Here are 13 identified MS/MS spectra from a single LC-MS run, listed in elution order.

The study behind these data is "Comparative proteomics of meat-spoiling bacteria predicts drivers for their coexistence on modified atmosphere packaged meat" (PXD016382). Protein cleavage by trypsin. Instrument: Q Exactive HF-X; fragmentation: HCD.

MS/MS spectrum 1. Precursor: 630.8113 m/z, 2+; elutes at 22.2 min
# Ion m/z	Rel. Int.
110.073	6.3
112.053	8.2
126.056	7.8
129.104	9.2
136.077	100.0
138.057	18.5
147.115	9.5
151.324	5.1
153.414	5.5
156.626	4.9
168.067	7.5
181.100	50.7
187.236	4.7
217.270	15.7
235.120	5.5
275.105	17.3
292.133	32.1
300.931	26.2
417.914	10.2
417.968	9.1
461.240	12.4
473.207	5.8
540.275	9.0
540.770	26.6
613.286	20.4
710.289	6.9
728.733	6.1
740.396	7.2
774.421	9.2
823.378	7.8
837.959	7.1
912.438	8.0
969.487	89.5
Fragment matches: 147.115: y(1) +K, 969.487: y(10), 292.133: b(2) +YQ, 129.104: y(1)-18, 540.275: y(11)-18^2, 540.770: y(11)-17^2, 275.105: b(2)-17, 110.073: immonium H, 136.077: immonium Y
Call: YQGGDNAGHTIK - 90%
PTMs: none | Error: +14.7 ppm | Explained intensity: 53% | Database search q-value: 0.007 | Residues whose order the peaks leave open: Y1-Q2, G3-I11

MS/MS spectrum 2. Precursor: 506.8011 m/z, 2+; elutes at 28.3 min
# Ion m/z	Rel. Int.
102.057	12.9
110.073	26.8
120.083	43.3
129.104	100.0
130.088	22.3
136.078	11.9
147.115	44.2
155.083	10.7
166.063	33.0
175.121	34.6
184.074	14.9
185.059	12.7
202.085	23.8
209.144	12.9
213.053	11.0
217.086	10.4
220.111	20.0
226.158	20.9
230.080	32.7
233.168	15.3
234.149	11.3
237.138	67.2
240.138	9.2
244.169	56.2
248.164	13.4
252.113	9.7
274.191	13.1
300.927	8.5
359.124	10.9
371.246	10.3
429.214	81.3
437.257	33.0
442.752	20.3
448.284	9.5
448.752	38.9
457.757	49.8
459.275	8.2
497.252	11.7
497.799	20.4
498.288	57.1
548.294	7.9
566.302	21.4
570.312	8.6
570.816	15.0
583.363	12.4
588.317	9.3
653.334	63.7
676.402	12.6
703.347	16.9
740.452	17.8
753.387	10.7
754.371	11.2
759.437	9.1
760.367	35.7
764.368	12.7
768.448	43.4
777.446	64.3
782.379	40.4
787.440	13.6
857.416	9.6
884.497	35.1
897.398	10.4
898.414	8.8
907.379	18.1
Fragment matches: 147.115: y(1) +K, 787.440: y(7), 884.497: y(8) +P, 442.752: y(8)^2, 226.158: b(2) +KP, 129.104: y(1)-18, 130.088: y(1)-17, 497.799: prec-18^2, 498.288: prec-17^2, 102.057: immonium E
Call: KPGNLENLK - 90%
PTMs: none | Error: +16.1 ppm | Explained intensity: 22% | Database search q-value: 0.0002 | Protein's organism: Carnobacterium maltaromaticum | Residues whose order the peaks leave open: G3-L8
Probable co-eluting peptide: VHTVESLTK (2+, m/z 507.29): 237.138: b(2), 248.164: y(2), 437.257: b(4), 448.284: y(4), 566.302: b(5), 653.334: b(6), 676.402: y(6), 777.446: y(7)

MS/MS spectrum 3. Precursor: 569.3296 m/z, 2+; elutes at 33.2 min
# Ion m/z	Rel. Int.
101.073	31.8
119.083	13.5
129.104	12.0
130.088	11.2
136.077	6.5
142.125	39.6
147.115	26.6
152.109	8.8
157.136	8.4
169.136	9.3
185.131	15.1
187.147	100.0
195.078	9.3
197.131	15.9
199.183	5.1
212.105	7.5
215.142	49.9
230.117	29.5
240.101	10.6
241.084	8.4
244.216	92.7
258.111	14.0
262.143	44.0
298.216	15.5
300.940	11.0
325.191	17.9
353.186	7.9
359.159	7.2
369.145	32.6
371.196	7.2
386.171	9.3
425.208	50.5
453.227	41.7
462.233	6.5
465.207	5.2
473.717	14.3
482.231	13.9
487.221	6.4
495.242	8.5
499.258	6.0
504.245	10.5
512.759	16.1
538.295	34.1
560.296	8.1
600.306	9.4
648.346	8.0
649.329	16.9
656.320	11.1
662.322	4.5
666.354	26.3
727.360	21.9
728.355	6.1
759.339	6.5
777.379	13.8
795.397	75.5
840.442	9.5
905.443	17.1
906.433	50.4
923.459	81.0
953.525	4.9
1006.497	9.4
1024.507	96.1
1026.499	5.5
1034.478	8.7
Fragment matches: 656.320: y(6), 727.360: y(7) +A, 840.442: y(8) +I, 953.525: y(9) +I, 185.131: b(2) +AI, 298.216: b(3) +I, 495.242: y(4)-17, 157.136: a(2)
Call: AIIIASGAEHR - 90%
PTMs: none | Error: +12.7 ppm | Explained intensity: 7% | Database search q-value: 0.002 | Protein's organism: Carnobacterium maltaromaticum | Residues whose order the peaks leave open: A1-I2, S6-R11
Probable co-eluting peptide: ITQEQLYDK (2+, m/z 569.30): 147.115: y(1), 215.142: b(2), 262.143: y(2), 425.208: y(3), 538.295: y(4), 600.306: b(5), 666.354: y(5), 795.397: y(6), 923.459: y(7), 1024.507: y(8)

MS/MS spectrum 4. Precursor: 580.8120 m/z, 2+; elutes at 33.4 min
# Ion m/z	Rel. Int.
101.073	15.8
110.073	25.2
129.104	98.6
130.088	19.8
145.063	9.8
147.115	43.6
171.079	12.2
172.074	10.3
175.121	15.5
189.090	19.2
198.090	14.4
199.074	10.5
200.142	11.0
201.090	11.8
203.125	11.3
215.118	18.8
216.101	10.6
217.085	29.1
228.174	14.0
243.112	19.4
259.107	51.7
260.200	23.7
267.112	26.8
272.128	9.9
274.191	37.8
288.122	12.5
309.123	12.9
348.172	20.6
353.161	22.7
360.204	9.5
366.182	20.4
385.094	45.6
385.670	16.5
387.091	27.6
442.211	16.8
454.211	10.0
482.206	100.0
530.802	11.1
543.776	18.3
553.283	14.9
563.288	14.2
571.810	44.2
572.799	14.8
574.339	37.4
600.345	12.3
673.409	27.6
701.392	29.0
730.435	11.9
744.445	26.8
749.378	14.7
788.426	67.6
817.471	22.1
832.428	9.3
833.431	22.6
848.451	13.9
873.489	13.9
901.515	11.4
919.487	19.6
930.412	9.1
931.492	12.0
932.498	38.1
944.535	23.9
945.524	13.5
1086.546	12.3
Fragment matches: 175.121: y(1) +R, 360.204: y(3) +AN, 574.339: y(5) +TI, 673.409: y(6) +V, 744.445: y(7) +A, 873.489: y(8) +E, 944.535: y(9) +A, 217.085: b(2) +SE, 288.122: b(3) +A, 199.074: b(2)-18, 189.090: a(2)
Call: SEAEAVTIANR - 90%
PTMs: none | Error: +22.5 ppm | Explained intensity: 16% | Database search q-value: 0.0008 | Protein's organism: Carnobacterium maltaromaticum | Residues whose order the peaks leave open: S1-E2, T7-I8, A9-N10

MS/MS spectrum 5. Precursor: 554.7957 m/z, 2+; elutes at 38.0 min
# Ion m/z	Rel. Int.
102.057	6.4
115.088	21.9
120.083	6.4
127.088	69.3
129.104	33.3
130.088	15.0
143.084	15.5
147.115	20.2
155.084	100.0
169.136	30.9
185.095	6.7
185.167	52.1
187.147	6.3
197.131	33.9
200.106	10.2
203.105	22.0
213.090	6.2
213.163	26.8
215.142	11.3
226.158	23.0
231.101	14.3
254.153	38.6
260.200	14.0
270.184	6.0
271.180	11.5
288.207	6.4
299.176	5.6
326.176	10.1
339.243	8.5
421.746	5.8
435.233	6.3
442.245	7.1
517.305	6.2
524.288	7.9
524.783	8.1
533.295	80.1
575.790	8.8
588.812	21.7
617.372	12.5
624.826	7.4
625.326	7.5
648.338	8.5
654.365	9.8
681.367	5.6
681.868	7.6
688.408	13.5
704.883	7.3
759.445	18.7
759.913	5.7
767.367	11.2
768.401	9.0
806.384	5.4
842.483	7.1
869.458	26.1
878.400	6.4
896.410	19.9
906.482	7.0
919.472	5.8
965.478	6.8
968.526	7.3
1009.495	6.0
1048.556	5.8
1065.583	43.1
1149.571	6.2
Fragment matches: 288.207: y(2) +LR, 617.372: y(5) +SLE, 688.408: y(6) +A, 759.445: y(7) +A, 906.482: y(8) +M[+15.9949], 203.105: b(2) +TT, 271.180: y(2)-17, 842.483: y(8)-64, 185.095: b(2)-18, 102.057: immonium E
Call: TTM[+15.9949]AASLELR - 90%
PTMs: oxidation on M3 | Error: +15.7 ppm | Explained intensity: 11% | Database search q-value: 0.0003 | Protein's organism: Carnobacterium maltaromaticum | Residues whose order the peaks leave open: S6-E8, L9-R10
Probable co-eluting peptide: GPVLTEPVTNHEQLK (3+, m/z 554.64): 147.115: y(1), 155.084: b(2), 254.153: b(3), 260.200: y(2), 517.305: y(4), 654.365: y(5), 869.458: y(7), 968.526: y(8), 1065.583: y(9)

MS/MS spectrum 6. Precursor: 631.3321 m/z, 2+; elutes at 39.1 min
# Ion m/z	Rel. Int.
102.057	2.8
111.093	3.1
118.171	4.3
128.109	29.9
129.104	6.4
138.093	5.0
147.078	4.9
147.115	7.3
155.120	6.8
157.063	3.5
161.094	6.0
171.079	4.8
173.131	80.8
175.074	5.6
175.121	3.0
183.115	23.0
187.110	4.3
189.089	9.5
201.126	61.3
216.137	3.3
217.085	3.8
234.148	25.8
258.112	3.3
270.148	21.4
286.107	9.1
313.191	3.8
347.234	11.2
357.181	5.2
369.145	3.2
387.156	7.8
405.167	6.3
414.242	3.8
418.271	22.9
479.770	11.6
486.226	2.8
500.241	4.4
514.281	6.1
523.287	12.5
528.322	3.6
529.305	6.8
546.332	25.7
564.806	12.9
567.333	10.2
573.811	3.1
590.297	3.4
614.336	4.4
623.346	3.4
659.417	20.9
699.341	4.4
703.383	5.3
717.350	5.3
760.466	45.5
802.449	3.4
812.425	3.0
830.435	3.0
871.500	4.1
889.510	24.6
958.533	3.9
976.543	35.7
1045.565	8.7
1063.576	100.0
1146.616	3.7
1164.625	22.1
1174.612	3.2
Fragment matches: 175.121: y(1) +R, 590.297: y(6), 703.383: y(7) +I, 802.449: y(8) +V, 1146.616: y(12), 573.811: y(12)^2, 564.806: y(12)-18^2, 187.110: a(2)
Call: DVSSAVIATDAGR - 90%
PTMs: none | Error: +14.8 ppm | Explained intensity: 5% | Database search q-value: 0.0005 | Protein's organism: Carnobacterium maltaromaticum | Residues whose order the peaks leave open: V2-A5, A8-G12

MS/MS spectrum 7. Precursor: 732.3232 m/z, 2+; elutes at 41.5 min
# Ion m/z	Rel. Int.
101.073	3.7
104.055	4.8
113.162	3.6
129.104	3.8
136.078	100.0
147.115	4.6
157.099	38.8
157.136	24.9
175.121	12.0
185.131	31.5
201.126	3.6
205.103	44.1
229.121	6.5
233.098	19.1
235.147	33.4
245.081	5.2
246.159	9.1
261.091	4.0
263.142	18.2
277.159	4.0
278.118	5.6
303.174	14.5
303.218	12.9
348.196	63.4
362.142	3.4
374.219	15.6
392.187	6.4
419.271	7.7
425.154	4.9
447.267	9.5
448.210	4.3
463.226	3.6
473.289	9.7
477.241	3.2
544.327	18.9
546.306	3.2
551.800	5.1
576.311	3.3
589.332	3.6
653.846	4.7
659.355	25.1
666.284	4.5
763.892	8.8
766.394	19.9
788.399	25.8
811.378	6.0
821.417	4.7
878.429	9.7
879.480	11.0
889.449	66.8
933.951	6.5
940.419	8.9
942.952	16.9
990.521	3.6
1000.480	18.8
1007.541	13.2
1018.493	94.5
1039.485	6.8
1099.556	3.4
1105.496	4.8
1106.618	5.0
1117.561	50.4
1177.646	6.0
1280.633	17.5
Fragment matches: 147.115: y(1) +K, 811.378: y(6), 940.419: y(7) +E, 1039.485: y(8) +V, 278.118: b(2) +YN, 425.154: b(3) +M[+15.9949], 129.104: y(1)-18, 261.091: b(2)-17, 101.073: immonium Q, 104.055: immonium M, 136.078: immonium Y
Call: YNM[+15.9949]VEFQEEMK - 90%
PTMs: oxidation on M3 | Error: +14.3 ppm | Explained intensity: 15% | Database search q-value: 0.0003 | Residues whose order the peaks leave open: Y1-N2, F6-M10
Probable co-eluting peptide: ALYVETEDAVQAR (2+, m/z 732.88): 175.121: y(1), 185.131: b(2), 246.159: y(2), 348.196: b(3), 374.219: y(3), 447.267: b(4), 473.289: y(4), 544.327: y(5), 576.311: b(5), 659.355: y(6), 788.399: y(7), 889.449: y(8), 1018.493: y(9), 1117.561: y(10), 1280.633: y(11)

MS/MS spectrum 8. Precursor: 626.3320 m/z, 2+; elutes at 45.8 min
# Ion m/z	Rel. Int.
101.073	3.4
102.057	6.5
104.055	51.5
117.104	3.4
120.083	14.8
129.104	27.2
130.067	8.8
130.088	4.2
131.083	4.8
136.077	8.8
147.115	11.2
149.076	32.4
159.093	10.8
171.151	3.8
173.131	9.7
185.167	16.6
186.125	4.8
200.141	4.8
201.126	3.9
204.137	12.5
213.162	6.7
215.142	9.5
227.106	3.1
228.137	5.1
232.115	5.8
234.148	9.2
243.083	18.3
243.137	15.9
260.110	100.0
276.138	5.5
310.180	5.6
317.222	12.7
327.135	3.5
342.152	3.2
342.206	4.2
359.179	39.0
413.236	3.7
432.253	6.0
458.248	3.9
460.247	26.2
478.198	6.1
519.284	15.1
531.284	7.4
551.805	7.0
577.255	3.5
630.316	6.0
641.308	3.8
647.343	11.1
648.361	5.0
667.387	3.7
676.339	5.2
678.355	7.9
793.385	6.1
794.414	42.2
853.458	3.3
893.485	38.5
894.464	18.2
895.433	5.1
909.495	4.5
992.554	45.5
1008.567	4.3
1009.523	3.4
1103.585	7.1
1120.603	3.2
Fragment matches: 147.115: y(1) +K, 204.137: y(2) +G, 317.222: y(3) +I, 432.253: y(4) +D, 519.284: y(5) +S, 647.343: y(6) +Q, 794.414: y(7) +F, 893.485: y(8) +V, 992.554: y(9) +V, 260.110: b(2) +MQ, 359.179: b(3) +V, 458.248: b(4) +V, 129.104: y(1)-18, 130.088: y(1)-17, 186.125: y(2)-18, 630.316: y(6)-17, 1103.585: y(10)-17, 551.805: y(10)-18^2, 243.083: b(2)-17, 342.152: b(3)-17, 232.115: a(2), 200.141: internal QV-28, 228.137: internal QV, 276.138: internal FQ, 478.198: internal FQSD, 101.073: immonium Q, 104.055: immonium M, 120.083: immonium F
Call: MQVVFQSDIGK - 99%
PTMs: none | Error: +13.2 ppm | Explained intensity: 65% | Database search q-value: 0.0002 | Protein's organism: Carnobacterium maltaromaticum | Residues whose order the peaks leave open: M1-Q2

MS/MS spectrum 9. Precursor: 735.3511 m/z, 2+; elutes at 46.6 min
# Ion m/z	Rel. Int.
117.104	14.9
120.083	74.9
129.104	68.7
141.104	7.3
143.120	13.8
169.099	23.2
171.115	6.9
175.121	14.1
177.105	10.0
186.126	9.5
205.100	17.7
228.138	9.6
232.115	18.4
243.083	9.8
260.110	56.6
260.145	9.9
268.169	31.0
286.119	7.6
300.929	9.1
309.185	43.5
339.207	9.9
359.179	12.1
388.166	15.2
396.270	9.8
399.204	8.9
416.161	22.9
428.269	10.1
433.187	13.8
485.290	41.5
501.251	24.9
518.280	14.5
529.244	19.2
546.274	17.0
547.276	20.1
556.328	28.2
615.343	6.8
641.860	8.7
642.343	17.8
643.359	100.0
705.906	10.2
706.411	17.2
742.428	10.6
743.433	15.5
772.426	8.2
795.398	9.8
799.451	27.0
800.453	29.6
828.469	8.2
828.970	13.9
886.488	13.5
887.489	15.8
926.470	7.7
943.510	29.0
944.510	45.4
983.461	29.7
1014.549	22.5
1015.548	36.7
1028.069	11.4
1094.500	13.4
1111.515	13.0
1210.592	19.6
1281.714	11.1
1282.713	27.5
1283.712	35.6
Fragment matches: 547.276: y(5), 795.398: y(7) +TF, 983.461: y(9) +GM, 1111.515: y(10) +Q, 1210.592: y(11) +V, 260.110: b(2) +VC[+57.0215], 359.179: b(3) +V, 129.104: y(1)-18, 1094.500: y(10)-17, 232.115: a(2), 120.083: immonium F
Call: VC[+57.0215]VQGMTFDDAVK - 90%
PTMs: carbamidomethylation on C2 | Error: +12.7 ppm | Explained intensity: 25% | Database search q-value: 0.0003 | Residues whose order the peaks leave open: V1-C2, G5-M6, T7-F8, D9-K13

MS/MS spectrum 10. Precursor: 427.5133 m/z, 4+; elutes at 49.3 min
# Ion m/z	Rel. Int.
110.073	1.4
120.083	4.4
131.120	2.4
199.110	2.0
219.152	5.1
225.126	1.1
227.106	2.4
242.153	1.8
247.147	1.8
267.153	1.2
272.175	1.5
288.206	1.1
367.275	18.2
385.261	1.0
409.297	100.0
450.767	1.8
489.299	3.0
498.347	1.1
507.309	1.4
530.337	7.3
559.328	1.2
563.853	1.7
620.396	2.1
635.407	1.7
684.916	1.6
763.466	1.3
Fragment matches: 272.175: y(2) +PR, 385.261: y(3) +L, 498.347: y(4) +L, 635.407: y(5) +H, 763.466: y(6) +Q, 450.767: y(7)^2 +H, 507.309: y(8)^2 +L, 563.853: y(9)^2 +L, 620.396: y(10)^2 +I, 684.916: y(11)^2 +E, 489.299: y(12)^3 +P, 242.153: b(2) +IQ, 225.126: b(2)-17, 110.073: immonium H
Call: IQPEILLHQHLLPR - 90%
PTMs: none | Error: +14.6 ppm | Explained intensity: 13% | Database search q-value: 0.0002 | Protein's organism: Carnobacterium maltaromaticum | Residues whose order the peaks leave open: I1-Q2, P13-R14

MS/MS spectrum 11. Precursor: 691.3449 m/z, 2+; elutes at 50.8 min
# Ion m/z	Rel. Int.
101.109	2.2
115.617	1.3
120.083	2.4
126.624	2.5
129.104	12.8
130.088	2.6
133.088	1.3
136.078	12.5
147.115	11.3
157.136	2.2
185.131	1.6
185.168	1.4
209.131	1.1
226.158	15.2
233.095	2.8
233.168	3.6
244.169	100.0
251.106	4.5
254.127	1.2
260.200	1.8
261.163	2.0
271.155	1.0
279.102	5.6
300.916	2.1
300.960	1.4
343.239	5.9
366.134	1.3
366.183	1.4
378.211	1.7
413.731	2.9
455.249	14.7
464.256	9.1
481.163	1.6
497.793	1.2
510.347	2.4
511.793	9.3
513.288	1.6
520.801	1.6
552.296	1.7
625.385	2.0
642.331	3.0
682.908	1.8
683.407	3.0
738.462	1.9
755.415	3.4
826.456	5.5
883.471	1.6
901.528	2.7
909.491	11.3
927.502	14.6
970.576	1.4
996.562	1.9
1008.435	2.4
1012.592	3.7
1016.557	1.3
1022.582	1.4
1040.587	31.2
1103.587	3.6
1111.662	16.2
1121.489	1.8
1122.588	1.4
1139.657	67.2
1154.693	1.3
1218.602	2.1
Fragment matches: 147.115: y(1) +K, 260.200: y(2) +L, 510.347: y(4) +HL, 738.462: y(6) +ID, 901.528: y(7) +Y, 1016.557: y(8) +D, 1103.587: y(9) +S, 552.296: y(9)^2, 279.102: b(2) +YD, 366.134: b(3) +S, 481.163: b(4) +D, 129.104: y(1)-18, 130.088: y(1)-17, 251.106: a(2), 101.109: immonium K, 136.078: immonium Y
Call: YDSDYIDHLLK - 90%
PTMs: none | Error: +13.8 ppm | Explained intensity: 16% | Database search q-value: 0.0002 | Protein's organism: Carnobacterium maltaromaticum | Residues whose order the peaks leave open: Y1-D2, I6-D7, H8-L9

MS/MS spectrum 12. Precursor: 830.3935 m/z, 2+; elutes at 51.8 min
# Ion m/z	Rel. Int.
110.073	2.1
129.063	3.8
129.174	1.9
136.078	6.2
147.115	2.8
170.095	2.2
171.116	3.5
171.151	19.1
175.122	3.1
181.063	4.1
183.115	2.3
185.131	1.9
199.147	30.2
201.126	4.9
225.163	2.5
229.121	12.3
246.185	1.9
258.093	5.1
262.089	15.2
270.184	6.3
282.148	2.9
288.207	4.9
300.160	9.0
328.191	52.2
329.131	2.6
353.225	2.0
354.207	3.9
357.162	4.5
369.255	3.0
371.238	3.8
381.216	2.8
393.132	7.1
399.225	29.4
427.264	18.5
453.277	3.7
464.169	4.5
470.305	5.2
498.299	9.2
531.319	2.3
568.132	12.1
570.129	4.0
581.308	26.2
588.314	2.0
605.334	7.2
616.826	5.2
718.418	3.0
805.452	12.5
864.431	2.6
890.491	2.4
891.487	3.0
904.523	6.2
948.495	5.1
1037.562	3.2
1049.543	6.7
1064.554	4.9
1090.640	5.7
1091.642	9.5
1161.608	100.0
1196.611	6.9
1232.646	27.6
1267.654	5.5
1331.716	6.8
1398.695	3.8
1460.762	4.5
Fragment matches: 147.115: y(1) +K, 246.185: y(2) +V, 531.319: y(5) +ADV, 948.495: y(9), 1049.543: y(10) +T, 1196.611: y(11) +F, 1267.654: y(12) +A, 1398.695: y(13) +M, 262.089: b(2) +NM[+15.9949], 393.132: b(3) +M, 464.169: b(4) +A, 329.131: b(3)-64
Call: NM[+15.9949]MAFTGC[+57.0215]SIADVVK - 90%
PTMs: oxidation on M2 and carbamidomethylation on C8 | Error: +15.5 ppm | Explained intensity: 11% | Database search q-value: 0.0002 | Protein's organism: Carnobacterium maltaromaticum | Residues whose order the peaks leave open: N1-M2, G7-I10, A11-V13
Probable co-eluting peptide: VVEVAPC[+57.0215]VSISTELR (2+, m/z 829.95): 175.122: y(1), 199.147: b(2), 288.207: y(2), 328.191: b(3), 427.264: b(4), 498.299: b(5), 605.334: y(5), 718.418: y(6), 805.452: y(7), 904.523: y(8), 1064.554: y(9), 1161.608: y(10), 1232.646: y(11), 1331.716: y(12), 1460.762: y(13)

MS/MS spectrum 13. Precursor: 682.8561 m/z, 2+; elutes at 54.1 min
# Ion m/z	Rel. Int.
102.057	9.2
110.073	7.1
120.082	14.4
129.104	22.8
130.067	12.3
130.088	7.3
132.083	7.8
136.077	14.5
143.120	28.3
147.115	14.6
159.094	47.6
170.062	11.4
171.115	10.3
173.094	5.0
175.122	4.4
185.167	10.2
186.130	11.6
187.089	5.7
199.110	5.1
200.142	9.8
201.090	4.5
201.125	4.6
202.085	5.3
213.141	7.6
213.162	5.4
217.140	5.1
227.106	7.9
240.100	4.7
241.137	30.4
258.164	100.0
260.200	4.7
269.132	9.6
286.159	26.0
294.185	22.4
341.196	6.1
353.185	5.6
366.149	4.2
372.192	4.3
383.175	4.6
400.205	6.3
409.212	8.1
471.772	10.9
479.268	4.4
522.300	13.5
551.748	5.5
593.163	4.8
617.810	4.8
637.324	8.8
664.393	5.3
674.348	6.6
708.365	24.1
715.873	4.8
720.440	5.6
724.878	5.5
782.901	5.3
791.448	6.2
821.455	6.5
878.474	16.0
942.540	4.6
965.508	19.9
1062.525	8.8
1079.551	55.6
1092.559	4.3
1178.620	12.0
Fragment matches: 147.115: y(1) +K, 294.185: y(2) +F, 409.212: y(3) +D, 522.300: y(4) +L, 637.324: y(5) +D, 708.365: y(6) +A, 821.455: y(7) +I, 878.474: y(8) +G, 965.508: y(9) +S, 1079.551: y(10) +N, 1178.620: y(11) +V, 286.159: b(2) +WV, 400.205: b(3) +N, 129.104: y(1)-18, 130.088: y(1)-17, 1062.525: y(10)-17, 383.175: b(3)-17, 258.164: a(2), 674.348: prec-17^2, 143.120: internal GI-28, 171.115: internal GI, 202.085: internal NS, 372.192: internal NSGI, 120.082: immonium F, 159.094: immonium W
Call: WVNSGIADLDFK - 99%
PTMs: none | Error: +15.0 ppm | Explained intensity: 63% | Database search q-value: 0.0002 | Protein's organism: Carnobacterium maltaromaticum | Residues whose order the peaks leave open: none